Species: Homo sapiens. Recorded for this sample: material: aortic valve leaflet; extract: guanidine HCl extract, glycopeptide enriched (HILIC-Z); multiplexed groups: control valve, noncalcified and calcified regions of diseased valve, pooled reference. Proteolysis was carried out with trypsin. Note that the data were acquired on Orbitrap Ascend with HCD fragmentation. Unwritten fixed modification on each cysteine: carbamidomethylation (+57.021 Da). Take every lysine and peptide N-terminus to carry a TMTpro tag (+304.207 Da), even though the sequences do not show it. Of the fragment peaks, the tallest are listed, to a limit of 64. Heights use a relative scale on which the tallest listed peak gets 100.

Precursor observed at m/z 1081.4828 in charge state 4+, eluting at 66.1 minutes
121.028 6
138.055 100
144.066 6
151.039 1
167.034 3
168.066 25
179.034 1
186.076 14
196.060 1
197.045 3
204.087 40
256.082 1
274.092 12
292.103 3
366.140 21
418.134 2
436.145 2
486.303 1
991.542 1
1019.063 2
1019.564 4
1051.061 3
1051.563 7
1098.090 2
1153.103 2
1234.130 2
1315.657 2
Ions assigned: nothing assigned
Possible sequences: unidentified